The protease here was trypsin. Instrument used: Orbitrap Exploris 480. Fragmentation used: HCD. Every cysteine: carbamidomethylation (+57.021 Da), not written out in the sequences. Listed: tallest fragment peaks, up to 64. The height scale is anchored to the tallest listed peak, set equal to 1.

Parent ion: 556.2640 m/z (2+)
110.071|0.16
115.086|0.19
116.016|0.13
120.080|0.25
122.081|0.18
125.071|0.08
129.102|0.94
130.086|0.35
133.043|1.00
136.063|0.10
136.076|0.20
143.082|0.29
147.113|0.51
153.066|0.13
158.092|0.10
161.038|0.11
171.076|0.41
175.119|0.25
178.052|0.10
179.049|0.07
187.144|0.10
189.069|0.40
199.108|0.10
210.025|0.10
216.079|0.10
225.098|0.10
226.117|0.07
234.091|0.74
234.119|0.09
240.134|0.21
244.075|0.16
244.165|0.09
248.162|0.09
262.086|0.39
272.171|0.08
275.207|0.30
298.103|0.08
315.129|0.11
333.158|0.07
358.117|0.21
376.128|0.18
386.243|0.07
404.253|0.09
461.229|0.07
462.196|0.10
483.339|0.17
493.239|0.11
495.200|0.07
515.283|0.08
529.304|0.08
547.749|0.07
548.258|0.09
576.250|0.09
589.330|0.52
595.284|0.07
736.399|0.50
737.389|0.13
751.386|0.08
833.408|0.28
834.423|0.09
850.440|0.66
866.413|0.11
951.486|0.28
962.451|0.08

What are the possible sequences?
CTNFGQEKK (0.99)

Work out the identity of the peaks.
- 120.080: imm(F)
- 129.102: y1-H2O
- 130.086: y1-NH3
- 133.043: a1
- 147.113: y1
- 234.091: a2
- 244.075: b2-H2O
- 262.086: b2
- 275.207: y2
- 315.129: GQE internal
- 333.158: FGQ internal
- 358.117: b3-H2O
- 376.128: b3
- 386.243: y3-H2O
- 404.253: y3
- 462.196: FGQE internal
- 515.283: y4-NH3
- 547.749: parent-NH3(2+)
- 589.330: y5
- 736.399: y6
- 833.408: y7-NH3
- 850.440: y7
- 951.486: y8